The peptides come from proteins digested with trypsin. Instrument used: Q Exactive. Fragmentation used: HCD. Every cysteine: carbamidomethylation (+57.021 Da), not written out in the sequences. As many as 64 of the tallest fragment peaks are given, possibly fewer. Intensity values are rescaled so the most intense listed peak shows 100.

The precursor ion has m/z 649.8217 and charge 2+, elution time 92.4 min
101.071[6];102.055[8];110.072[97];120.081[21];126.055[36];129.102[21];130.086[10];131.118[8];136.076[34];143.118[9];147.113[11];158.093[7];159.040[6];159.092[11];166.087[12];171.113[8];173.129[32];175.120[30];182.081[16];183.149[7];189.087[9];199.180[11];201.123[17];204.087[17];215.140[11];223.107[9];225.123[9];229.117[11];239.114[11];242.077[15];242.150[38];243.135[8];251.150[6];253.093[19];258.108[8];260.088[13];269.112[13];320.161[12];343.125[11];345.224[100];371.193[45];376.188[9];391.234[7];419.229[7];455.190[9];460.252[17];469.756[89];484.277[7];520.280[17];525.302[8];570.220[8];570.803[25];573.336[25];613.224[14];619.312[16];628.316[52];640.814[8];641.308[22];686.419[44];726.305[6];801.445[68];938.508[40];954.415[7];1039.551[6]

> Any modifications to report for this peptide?
Yes, the peptide has carbamylation on the N-terminus.

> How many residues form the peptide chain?
Peptide length = 11 residues.

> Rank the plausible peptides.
{"[Carbamyl]-DTTHDLLDGLR": 0.85}

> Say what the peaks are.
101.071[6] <unassigned>;102.055[8] <unassigned>;110.072[97] <Imm-H>;120.081[21] <unassigned>;126.055[36] <unassigned>;129.102[21] <unassigned>;130.086[10] <unassigned>;131.118[8] <unassigned>;136.076[34] <unassigned>;143.118[9] <internal GL-28>;147.113[11] <unassigned>;158.093[7] <y1-17>;159.040[6] <b1>;159.092[11] <unassigned>;166.087[12] <unassigned>;171.113[8] <internal GL>;173.129[32] <unassigned>;175.120[30] <y1>;182.081[16] <unassigned>;183.149[7] <unassigned>;189.087[9] <unassigned>;199.180[11] <unassigned>;201.123[17] <internal DL-28>;204.087[17] <unassigned>;215.140[11] <unassigned>;223.107[9] <unassigned>;225.123[9] <unassigned>;229.117[11] <internal DL>;239.114[11] <internal TH>;242.077[15] <b2-18>;242.150[38] <unassigned>;243.135[8] <unassigned>;251.150[6] <unassigned>;253.093[19] <internal HD>;258.108[8] <unassigned>;260.088[13] <b2>;269.112[13] <unassigned>;320.161[12] <unassigned>;343.125[11] <b3-18>;345.224[100] <y3>;371.193[45] <unassigned>;376.188[9] <unassigned>;391.234[7] <unassigned>;419.229[7] <unassigned>;455.190[9] <internal TTHD>;460.252[17] <y4>;469.756[89] <y8^2+>;484.277[7] <unassigned>;520.280[17] <y9^2+>;525.302[8] <unassigned>;570.220[8] <unassigned>;570.803[25] <y10^2+>;573.336[25] <y5>;613.224[14] <b5>;619.312[16] <unassigned>;628.316[52] <unassigned>;640.814[8] <precursor-18^2+>;641.308[22] <precursor-17^2+>;686.419[44] <y6>;726.305[6] <b6>;801.445[68] <y7>;938.508[40] <y8>;954.415[7] <b8>;1039.551[6] <y9>

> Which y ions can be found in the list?
y1, y3, y4, y5, y6, y7, y8, y9 and y10.

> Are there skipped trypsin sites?
None present.

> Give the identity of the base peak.
The ion observed at m/z 345.224 is y3. It represents the last 3 residues (GLR), charge 1+.